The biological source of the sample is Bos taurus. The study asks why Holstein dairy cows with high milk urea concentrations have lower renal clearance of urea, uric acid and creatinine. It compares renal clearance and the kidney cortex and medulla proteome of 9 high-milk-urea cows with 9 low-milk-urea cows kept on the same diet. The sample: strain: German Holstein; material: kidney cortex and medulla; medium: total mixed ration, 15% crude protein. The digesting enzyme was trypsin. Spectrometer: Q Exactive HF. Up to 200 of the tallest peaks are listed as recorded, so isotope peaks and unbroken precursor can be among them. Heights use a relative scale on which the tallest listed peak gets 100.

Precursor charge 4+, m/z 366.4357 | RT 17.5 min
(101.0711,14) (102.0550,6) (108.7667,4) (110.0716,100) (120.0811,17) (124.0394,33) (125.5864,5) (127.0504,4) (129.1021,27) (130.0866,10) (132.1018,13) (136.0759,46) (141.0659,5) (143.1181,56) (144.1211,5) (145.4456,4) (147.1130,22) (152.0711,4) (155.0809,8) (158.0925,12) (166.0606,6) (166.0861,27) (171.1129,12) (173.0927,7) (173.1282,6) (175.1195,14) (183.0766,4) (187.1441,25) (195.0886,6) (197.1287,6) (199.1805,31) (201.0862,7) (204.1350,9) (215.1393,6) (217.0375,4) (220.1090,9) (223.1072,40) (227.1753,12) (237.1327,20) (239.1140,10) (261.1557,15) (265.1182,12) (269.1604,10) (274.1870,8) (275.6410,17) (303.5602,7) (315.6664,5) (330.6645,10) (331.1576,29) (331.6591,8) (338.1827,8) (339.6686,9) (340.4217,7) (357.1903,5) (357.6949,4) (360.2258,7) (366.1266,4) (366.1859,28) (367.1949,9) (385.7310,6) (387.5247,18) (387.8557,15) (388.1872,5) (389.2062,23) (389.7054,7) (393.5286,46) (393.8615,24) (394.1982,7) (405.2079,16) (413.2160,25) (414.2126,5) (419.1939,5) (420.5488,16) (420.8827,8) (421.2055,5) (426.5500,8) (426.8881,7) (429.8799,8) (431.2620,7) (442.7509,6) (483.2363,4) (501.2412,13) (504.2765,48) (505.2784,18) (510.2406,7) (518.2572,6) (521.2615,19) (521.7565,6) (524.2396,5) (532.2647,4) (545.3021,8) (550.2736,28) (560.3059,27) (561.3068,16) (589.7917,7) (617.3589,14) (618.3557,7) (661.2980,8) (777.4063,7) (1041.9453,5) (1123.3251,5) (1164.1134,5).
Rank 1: NAVHTYVQHGSHL, almost certain, 99%
PTMs: none | Molecular formula: C64H95N21O19 | Calculated mass: 1461.7113 Da | Precursor error: +1.6 ppm | Backbone bonds with an ion: 9 of 12 | Cleavage: one end was not made by the enzyme
Explained peaks: 132.1018 -> y1; 269.1604 -> y2; 413.2160 -> y4; 550.2736 -> y5; 275.6410 -> y5 2+; 339.6686 -> y6 2+; 777.4063 -> y7; 389.2062 -> y7 2+; 521.2615 -> y9 2+; 589.7917 -> y10 2+; 393.5286 -> y10 3+; 426.5500 -> y11 3+; 338.1827 -> y3-H2O; 532.2647 -> y5-H2O; 661.2980 -> y6-NH3; 330.6645 -> y6-H2O 2+; 331.1576 -> y6-NH3 2+; 158.0925 -> a2; 101.0711 -> imm Q; 110.0716 -> imm H; 136.0759 -> imm Y; 331.6591 -> y6-NH3 2+ iso1; 389.7054 -> y7 2+ iso1; 393.8615 -> y10 3+ iso1; 394.1982 -> y10 3+ iso2; 426.8881 -> y11 3+ iso1